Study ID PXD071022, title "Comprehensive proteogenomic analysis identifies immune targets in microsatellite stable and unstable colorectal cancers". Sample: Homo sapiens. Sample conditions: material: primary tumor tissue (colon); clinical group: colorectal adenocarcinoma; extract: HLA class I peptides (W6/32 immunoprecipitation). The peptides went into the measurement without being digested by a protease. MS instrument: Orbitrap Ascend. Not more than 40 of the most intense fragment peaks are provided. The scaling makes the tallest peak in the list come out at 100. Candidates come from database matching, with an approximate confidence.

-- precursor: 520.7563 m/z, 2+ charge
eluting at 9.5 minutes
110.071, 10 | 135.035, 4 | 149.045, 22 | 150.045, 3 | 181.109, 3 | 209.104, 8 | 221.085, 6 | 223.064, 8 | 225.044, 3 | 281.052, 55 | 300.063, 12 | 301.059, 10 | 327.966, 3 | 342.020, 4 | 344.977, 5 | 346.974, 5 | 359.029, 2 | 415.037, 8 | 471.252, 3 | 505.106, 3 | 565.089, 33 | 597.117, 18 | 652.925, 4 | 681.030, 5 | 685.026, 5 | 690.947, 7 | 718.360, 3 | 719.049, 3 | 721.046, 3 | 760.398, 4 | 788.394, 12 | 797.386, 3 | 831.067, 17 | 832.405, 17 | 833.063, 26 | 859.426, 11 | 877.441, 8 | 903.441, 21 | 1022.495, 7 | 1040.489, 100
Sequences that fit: {"HANTRAHAY": "very strong, 99%"}
Modifications: none | Calculated mass: 1039.4948 Da | Precursor mass error: +3.1 ppm | Intensity explained: 18% | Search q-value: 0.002 | Protein match: Transcription factor 20 (TCF20, Q9UGU0) | Species: Homo sapiens | Order not shown by the fragments: T4-H7
Fragment matches:
- 718.360: y6
- 832.405: y7
- 903.441: y8
- 209.104: b2
- 788.394: b7
- 859.426: b8
- 181.109: a2
- 760.398: a7
- 110.071: imm. H